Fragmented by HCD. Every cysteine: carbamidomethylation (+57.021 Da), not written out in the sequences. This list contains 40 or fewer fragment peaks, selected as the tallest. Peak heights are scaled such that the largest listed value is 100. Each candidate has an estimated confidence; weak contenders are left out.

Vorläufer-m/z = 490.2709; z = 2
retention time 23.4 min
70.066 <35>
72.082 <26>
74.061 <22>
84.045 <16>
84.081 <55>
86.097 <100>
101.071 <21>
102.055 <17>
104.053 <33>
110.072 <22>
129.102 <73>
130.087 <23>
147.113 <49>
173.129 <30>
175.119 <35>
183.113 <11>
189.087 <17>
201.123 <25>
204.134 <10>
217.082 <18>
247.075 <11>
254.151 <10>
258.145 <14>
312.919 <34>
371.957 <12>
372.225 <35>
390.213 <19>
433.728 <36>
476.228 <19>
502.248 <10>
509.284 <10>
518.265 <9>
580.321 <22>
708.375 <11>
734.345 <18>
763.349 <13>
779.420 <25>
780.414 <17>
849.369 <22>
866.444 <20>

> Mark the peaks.
86.097,immonium L/I
129.102,y1-18
84.081,immonium K-17
147.113,y1
433.728,y9^2
70.066,immonium P
372.225,y4
173.129,a2
779.420,y8
201.123,b2
130.087,y1-17
110.072,immonium H
580.321,y6
101.071,immonium Q
866.444,y9
390.213,y8^2
84.045,immonium Q-17
258.145,y3-17
708.375,y7
183.113,b2-18
254.151,b3-18
204.134,y2
509.284,y5

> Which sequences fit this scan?
LSAQAHPAGK, near certain, 99%

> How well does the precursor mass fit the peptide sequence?
Using the theoretical m/z of 490.2696, one obtains an error of +2.6 ppm.

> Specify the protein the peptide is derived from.
Autophagy-related protein 2 homolog A (ATG2A, Q2TAZ0), residues 402 to 411.